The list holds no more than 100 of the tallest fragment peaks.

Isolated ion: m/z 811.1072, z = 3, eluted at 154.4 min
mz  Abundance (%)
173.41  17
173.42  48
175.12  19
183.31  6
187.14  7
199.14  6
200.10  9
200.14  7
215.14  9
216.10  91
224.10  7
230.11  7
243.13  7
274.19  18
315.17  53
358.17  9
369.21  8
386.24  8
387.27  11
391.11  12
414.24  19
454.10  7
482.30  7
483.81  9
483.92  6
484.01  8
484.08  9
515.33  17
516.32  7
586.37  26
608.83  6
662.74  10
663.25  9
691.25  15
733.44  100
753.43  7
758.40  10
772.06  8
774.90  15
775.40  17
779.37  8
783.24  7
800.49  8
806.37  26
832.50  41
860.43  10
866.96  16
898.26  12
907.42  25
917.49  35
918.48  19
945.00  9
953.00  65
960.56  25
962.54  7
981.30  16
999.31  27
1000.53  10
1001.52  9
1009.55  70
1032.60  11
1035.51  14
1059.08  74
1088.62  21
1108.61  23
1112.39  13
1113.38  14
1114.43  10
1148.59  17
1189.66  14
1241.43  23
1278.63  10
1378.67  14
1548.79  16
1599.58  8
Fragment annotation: none
Suggested sequence: no peptide assigned
Precursor neutral mass: 2430.300 Da

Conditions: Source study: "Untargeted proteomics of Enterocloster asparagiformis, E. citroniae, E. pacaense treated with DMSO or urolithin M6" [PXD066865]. The sample: material: cell lysate; treatment: vehicle (DMSO); time: 4 h. Digest: trypsin. Recorded on Orbitrap Fusion.